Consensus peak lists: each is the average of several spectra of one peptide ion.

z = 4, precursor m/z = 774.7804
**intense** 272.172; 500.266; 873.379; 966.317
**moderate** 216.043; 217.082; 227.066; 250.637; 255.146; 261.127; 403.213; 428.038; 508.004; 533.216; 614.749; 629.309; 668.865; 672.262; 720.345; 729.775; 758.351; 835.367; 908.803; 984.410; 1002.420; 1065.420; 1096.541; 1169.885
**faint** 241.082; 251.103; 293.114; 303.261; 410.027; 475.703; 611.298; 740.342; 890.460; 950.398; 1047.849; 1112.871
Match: RRYEDDDDYDDY(+79.97)DDYEDEEPMPR (0.98)
PTMs: phosphorylation on Y12
Theoretical neutral mass: 3095.0924 Da
Bond coverage: 16 of 22
Taxon: Escherichia coli
Interpreted peaks:
216.043 → imm Y(ph)
250.637 → y4(2+)
255.146 → y2-NH3
272.172 → y2
293.114 → int(YE)
403.213 → y3
475.703 → b7(2+)
500.266 → y4
533.216 → b8(2+)
611.298 → y5-H2O
614.749 → b9(2+)
629.309 → y5
672.262 → b10(2+)
720.345 → b5
729.775 → b11(2+)
740.342 → y6-H2O
758.351 → y6
835.367 → b6
873.379 → y7
908.803 → b13(2+)
950.398 → b7
966.317 → b14(2+)
984.410 → y8-H2O
1002.420 → y8
1047.849 → b15(2+)
1065.420 → b8
1169.885 → b17(2+)

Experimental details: Sample source (organism): Escherichia coli. Fragment ions were generated by HCD.